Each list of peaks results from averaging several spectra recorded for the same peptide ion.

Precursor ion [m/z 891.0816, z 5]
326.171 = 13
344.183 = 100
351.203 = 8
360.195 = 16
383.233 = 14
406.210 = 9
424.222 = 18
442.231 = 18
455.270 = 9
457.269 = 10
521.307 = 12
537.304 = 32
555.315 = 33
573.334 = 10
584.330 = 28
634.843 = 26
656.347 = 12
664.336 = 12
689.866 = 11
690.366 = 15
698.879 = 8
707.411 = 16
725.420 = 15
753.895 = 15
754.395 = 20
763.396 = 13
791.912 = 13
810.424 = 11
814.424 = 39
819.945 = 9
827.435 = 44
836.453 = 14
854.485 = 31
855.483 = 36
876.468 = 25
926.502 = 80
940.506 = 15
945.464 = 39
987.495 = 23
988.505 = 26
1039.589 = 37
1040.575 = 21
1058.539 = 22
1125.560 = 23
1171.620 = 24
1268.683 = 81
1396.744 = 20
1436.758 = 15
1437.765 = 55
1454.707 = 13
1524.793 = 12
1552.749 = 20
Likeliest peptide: SLASTLPVATPILLIHNGMGTIEELQNIQQPLLMGTTTHAAR
Posterior probability: 90%
Not ruled out: -
PTMs: none | Calculated mass: 4450.3716 Da | Explained intensity: 52% | Bond coverage: 12 of 41 | Residues whose order the peaks leave open: S1-L6, P7-L25, N27-I28, G35-T36, T38-R42
Fragment ions: 326.171 TIE-H2O internal, 344.183 TIE internal, 383.233 ATPI internal, 442.231 b5-H2O, 455.270 PLLM internal, 537.304 y5-H2O, 555.315 y5, 573.334 b6, 634.843 y12²⁺, 656.347 y6, 689.866 y13-H2O²⁺, 690.366 y13-NH3²⁺, 698.879 y13²⁺, 753.895 y14-H2O²⁺, 754.395 y14-NH3²⁺, 810.424 y15-H2O²⁺, 814.424 y8, 876.468 y16²⁺, 940.506 y17²⁺, 945.464 y9, 988.505 y18-NH3²⁺, 1058.539 y10, 1171.620 y11, 1268.683 y12, 1396.744 y13, 1524.793 y14

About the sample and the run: Origin (species): Escherichia coli. The fragments were produced by HCD.